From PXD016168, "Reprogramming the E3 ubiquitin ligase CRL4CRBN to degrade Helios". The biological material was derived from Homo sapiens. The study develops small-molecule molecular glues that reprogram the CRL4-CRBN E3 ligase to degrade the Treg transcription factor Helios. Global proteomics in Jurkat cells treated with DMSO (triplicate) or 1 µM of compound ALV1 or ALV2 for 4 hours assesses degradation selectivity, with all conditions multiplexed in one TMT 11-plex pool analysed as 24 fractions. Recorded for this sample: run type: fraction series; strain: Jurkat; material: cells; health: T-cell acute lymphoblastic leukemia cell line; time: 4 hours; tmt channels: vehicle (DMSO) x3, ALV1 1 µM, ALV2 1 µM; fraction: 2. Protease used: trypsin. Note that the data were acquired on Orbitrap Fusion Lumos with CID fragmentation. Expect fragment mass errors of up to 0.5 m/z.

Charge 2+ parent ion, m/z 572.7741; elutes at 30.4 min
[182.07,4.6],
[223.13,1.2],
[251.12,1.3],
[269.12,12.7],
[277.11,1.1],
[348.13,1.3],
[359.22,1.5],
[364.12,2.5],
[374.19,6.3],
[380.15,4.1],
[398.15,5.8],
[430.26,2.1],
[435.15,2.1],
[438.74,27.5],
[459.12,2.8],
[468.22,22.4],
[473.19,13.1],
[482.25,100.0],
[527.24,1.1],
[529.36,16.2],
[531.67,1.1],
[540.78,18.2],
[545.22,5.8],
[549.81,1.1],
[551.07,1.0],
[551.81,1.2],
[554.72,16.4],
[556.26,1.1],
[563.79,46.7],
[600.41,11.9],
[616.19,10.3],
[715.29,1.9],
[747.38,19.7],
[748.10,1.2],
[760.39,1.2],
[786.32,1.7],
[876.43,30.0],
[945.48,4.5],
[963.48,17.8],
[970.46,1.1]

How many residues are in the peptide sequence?
Peptide length = 8 residues.

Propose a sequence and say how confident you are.
(+229.16)-EAVAM(+15.99)ESY
Estimated probability: 99%
Other candidates: -

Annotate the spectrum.
parent-18^2+: 563.79
b6: 876.43
b5: 747.38
b7: 963.48
b3: 529.36
y2: 269.12
b4: 600.41
y5: 616.19
y3: 398.15
y4: 545.22
y1: 182.07
b7-18: 945.48
y3-18: 380.15
b2: 430.26
b1: 359.22